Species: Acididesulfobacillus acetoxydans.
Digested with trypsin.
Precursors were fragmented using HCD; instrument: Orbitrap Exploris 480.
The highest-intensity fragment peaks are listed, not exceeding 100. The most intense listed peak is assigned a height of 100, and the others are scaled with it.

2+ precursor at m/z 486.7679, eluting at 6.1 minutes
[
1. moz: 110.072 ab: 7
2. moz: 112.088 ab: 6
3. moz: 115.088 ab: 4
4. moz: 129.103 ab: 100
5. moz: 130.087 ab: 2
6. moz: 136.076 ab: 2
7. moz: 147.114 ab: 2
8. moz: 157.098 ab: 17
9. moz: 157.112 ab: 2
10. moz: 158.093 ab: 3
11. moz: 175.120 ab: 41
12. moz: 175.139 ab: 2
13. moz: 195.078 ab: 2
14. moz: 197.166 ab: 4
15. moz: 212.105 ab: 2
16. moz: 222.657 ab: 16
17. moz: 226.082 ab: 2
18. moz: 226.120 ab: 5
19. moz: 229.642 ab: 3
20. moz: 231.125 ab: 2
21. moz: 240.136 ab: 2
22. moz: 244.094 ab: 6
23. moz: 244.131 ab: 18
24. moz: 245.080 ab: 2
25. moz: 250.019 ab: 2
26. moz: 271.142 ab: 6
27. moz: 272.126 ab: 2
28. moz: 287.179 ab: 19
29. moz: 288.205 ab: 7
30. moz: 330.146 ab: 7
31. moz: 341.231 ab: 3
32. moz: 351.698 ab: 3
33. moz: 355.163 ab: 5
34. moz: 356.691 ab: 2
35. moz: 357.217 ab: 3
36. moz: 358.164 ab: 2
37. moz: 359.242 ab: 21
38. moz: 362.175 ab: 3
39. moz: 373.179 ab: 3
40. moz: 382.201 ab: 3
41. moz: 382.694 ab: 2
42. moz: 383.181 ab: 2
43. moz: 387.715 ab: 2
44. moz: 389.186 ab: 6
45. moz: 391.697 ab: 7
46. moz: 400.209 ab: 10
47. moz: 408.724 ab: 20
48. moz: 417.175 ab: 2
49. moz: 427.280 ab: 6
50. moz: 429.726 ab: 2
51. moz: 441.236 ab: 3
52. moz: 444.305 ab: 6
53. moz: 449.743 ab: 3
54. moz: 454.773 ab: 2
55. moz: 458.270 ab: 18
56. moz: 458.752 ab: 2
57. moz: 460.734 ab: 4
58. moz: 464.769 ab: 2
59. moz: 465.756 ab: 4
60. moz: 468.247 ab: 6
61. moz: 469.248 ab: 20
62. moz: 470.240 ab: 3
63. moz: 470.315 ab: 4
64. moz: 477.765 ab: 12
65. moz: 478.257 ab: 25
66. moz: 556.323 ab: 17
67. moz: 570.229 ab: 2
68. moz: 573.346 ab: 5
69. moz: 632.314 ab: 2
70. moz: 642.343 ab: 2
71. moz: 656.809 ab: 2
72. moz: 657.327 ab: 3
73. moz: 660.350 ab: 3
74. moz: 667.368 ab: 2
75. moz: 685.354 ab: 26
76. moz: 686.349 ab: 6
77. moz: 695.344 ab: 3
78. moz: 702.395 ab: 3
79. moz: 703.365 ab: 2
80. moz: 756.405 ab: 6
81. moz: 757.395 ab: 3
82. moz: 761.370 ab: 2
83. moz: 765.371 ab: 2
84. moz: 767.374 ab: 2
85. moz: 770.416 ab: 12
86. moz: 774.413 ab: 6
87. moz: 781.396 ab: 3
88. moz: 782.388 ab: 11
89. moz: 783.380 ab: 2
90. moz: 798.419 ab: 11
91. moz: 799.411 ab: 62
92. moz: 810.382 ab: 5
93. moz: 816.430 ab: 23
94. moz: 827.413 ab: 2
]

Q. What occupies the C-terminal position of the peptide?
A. Arginine, symbol R.

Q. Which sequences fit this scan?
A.
1. GVNEERLR - confident

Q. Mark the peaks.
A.
175.120,y1+
288.205,y2+
444.305,y3+
573.346,y4+
287.179,y4++
702.395,y5+
351.698,y5++
816.430,y6+
408.724,y6++
157.098,b2+
271.142,b3+
798.419,b7+
158.093,y1-NH3+
427.280,y3-NH3+
556.323,y4-NH3+
685.354,y5-NH3+
799.411,y6-NH3+
400.209,y6-NH3++
449.743,y7-NH3++
781.396,b7-NH3+
129.103,a2+
770.416,a7+
477.765,precursor-H2O++
478.257,precursor-NH3++
226.082,int. NE-H2O
244.094,int. NE
112.088,immonium R-NH3